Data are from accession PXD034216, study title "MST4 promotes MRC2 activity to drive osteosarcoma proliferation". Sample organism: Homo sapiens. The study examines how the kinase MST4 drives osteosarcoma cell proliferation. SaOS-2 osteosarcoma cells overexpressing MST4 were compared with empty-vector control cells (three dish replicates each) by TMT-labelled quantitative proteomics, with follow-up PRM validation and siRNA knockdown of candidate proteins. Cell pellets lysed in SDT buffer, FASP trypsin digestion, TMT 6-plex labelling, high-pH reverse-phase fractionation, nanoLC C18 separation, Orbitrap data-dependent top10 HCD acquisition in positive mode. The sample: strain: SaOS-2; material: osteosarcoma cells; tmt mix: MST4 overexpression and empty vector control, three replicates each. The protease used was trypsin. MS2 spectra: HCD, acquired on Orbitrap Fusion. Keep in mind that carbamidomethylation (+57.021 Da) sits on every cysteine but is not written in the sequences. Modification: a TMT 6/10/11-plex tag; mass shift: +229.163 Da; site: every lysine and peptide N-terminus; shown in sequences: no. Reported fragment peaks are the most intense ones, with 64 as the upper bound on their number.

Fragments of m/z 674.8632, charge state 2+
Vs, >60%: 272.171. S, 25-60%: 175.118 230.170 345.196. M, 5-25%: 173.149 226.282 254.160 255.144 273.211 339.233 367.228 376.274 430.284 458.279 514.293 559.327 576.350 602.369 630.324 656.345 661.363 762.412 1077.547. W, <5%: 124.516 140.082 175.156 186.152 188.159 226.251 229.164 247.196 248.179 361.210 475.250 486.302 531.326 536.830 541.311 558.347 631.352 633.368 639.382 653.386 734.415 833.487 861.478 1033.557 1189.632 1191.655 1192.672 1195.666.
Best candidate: HFFTVTDPR
Confidence in the match: very strong
Modifications: only the fixed ones
Molecular formula: C60[13C]4H94N15[15N]O16
Monoisotopic mass: 1347.7138 Da
Mass error: -1.5 ppm
Matched intensity: 53%
Precursor neutral mass: 1347.712 Da
Residues the ladder does not order: T6-D7
Ions assigned: y1 at 175.118, y2 at 272.171, b1 at 367.228, b2 at 514.293, b3 at 661.363, b4 at 762.412, b5 at 861.478, b7 at 1077.547, y2-H2O at 254.160, y2-NH3 at 255.144, a1 at 339.233, a2 at 486.302, a3 at 633.368, a4 at 734.415, a5 at 833.487, cleaved tag at 230.170